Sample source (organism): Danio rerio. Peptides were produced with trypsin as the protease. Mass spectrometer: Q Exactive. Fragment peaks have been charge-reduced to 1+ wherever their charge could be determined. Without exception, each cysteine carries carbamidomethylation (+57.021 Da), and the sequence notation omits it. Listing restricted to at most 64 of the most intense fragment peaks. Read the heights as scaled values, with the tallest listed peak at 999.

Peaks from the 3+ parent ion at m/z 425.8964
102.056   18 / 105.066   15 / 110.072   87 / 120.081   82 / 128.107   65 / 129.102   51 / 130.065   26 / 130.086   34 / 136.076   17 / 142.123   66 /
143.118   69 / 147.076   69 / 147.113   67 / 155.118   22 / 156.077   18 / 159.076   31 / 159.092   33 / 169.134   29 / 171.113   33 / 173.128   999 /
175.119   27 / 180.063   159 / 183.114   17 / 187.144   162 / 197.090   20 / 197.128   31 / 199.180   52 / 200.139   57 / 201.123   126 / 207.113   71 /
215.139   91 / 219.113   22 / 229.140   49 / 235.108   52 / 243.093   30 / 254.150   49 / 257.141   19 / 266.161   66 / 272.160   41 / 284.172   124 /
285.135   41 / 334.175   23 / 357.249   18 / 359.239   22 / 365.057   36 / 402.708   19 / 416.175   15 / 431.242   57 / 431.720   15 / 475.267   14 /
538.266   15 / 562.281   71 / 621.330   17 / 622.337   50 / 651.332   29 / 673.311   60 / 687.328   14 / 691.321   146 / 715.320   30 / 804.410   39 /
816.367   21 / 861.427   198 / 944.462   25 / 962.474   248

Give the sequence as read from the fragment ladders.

The precursor at m/z 425.8964 with charge 3+ has a neutral mass of 1274.667 Da.

The y series is read from the C-terminus and starts from water plus a proton (19.018):
y1 147.113: +128.095 = K
y2 284.172: +137.059 = H
y3 431.242: +147.070 = F
y4 562.281: +131.039 = M
y5 691.321: +129.040 = E
y6 804.410: +113.089 = L/I
y7 861.427: +57.017 = G
y8 962.474: +101.047 = T
Going from the last y ion to the whole peptide (MH+): 313.20 = residues not identified by this step

These singly charged ions give only part of the sequence: <313.20>TGLEMFHK. Mass does not tell L from I, so L stands for either.

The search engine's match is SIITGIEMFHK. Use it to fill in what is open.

The gap of 313.20 is SII, calculated 313.200.
The peptide's calculated mass is 1274.669 Da.

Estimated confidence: 99%
Peak annotations:
mz,ion
102.056,E immonium
110.072,H immonium
120.081,F immonium
129.102,y1-H2O
130.086,y1-NH3
143.118,internal GI-CO
147.113,y1
159.076,internal TG
171.113,internal GI
173.128,a2
183.114,b2-H2O
187.144,internal IT-CO
197.128,internal IT-H2O
201.123,b2
215.139,internal IT
254.150,internal ITG-H2O
257.141,internal FH-CO
266.161,y2-H2O
272.160,internal ITG
284.172,y2
285.135,internal FH
402.708,y6²⁺
416.175,internal MFH
431.242,y3
562.281,y4
673.311,y5-H2O
691.321,y5
804.410,y6
861.427,y7
944.462,y8-H2O
962.474,y8